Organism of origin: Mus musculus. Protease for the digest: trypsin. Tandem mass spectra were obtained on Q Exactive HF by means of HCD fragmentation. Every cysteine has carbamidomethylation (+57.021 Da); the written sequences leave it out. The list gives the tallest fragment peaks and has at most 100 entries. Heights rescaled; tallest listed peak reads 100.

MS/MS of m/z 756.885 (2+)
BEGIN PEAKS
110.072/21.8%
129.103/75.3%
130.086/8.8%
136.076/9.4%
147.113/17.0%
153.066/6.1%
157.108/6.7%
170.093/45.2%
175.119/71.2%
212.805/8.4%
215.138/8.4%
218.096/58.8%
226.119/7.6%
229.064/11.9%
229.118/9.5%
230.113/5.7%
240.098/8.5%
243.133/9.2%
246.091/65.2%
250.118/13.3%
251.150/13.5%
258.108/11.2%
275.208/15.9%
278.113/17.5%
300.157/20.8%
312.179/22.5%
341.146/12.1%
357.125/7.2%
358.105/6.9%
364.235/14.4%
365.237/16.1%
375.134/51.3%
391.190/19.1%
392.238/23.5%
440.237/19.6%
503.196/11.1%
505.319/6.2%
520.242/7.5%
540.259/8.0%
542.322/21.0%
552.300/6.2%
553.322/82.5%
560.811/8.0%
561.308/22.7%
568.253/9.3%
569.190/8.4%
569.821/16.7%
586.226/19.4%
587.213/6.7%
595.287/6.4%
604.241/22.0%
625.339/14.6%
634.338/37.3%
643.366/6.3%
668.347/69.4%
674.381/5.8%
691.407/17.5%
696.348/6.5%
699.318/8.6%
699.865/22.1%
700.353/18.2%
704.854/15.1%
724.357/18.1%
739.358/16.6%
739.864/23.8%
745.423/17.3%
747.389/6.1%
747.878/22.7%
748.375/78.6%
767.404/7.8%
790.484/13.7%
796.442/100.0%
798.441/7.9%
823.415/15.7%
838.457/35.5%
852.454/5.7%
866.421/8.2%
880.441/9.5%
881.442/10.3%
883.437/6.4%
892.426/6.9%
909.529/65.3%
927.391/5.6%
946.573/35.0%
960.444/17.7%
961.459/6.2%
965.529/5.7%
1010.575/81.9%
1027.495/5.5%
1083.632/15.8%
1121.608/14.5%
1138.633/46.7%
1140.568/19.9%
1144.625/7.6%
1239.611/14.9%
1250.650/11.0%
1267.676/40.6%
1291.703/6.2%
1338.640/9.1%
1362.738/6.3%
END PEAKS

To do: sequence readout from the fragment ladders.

Since the precursor at m/z 756.885 has charge 2+, its neutral mass is 1511.755 Da.

y series from the C-terminal end, starting value H2O + H+ (19.018):
y1 175.119: +156.101 = R
y2 312.179: +137.060 = H
y3 440.237: +128.058 = Q
y4 553.322: +113.085 = L/I
y5 668.347: +115.025 = D
y6 796.442: +128.095 = K
y7 909.529: +113.087 = L/I
y8 1010.575: +101.046 = T
y9 1138.633: +128.058 = Q
y10 1267.676: +129.043 = E
What is left from the last y ion to MH+: 245.09 = a gap consistent with M + N

The b ions, taken from the N-terminus, build up from a proton (1.007):
b2 246.091: +245.084 = a gap consistent with M + N
b3 375.134: +129.043 = E
b4 503.196: +128.062 = Q
b5 604.241: +101.045 = T
b? 960.444: +356.203 = unidentified residues
b? 1338.640: +378.196 = unidentified residues
The whole peptide (MH+ - H2O) lies 156.11 above the last b ion, matching R

So far the sequence reads [245.084 Da]EQTLKDLQHR, with masses in place of the unread parts. Any L could be I.

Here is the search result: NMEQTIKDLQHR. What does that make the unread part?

Gap 245.084 -> NM (245.083)
Calculated mass 1511.751 Da; observed 1511.755 Da.

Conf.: secure
Peak identities: {"110.072": "imm H", "157.108": "y1-H2O", "175.119": "y1", "215.138": "int(TI)", "218.096": "a2", "229.064": "b2-NH3", "230.113": "int(QT)", "240.098": "int(EQ-H2O)", "246.091": "b2", "258.108": "int(EQ)", "312.179": "y2", "357.125": "b3-H2O", "358.105": "b3-NH3", "375.134": "b3", "440.237": "y3", "503.196": "b4", "553.322": "y4", "560.811": "y9-H2O^2", "561.308": "y9-NH3^2", "569.821": "y9^2", "586.226": "b5-H2O", "587.213": "b5-NH3", "604.241": "b5", "625.339": "y10-H2O^2", "634.338": "y10^2", "668.347": "y5", "699.318": "b6-H2O", "699.865": "y11^2", "747.878": "precursor-H2O^2", "748.375": "precursor-NH3^2", "796.442": "y6", "909.529": "y7", "960.444": "b8", "1010.575": "y8", "1121.608": "y9-NH3", "1138.633": "y9", "1250.650": "y10-NH3", "1267.676": "y10", "1338.640": "b11"}
Probable co-eluting peptide: IDAMHGVVGPYVKK [z=2] - y1 147.113, b2 229.118, y2 275.208, b3 300.157, b5 568.253, y7 790.484, b8 823.415, b9 880.441, y9 946.573, y10 1083.632